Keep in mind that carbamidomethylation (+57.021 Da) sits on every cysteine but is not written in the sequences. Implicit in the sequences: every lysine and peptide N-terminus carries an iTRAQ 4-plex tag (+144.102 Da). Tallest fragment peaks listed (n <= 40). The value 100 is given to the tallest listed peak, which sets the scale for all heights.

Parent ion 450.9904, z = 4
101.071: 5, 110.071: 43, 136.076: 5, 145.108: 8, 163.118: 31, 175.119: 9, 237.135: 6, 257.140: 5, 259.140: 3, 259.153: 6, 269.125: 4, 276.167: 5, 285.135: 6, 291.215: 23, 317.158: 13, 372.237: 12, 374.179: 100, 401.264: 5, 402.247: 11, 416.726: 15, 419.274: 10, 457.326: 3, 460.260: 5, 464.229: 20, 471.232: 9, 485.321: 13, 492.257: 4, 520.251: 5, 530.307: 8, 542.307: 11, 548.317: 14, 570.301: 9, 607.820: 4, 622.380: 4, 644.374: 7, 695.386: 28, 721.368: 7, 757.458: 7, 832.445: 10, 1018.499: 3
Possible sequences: {"GDGPVQGTIHFEQK": "near certain"}
Mods: only the fixed ones
Elemental formula: C74[13C]6H125N21[15N]2O24
Monoisotopic mass: 1799.9410 Da
Error: -4.7 ppm
Matched intensity: 68%
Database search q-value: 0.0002
Organism: Mus musculus
Observed mass: 1799.932 Da
Interpreted peaks:
- y1, 291.22
- y2, 419.27
- y3, 548.32
- y4, 695.39
- y5, 832.45
- y5++, 416.73
- b2, 317.16
- b3, 374.18
- b4, 471.23
- b5, 570.30
- y2-H2O, 401.26
- y2-NH3, 402.25
- y3-H2O, 530.31
- y9-NH3++, 607.82
- a5, 542.31
- int(HF-CO), 257.14
- int(HF), 285.14
- Q immonium, 101.07
- H immonium, 110.07
- intact tag, 145.11

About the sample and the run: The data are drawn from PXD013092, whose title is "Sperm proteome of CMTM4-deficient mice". Species of origin: Mus musculus. Conditions of this sample: material: sperm; itraq mix: Cmtm4 knockout and wild type. Proteins were subjected to digestion with trypsin. Recorded on Q Exactive.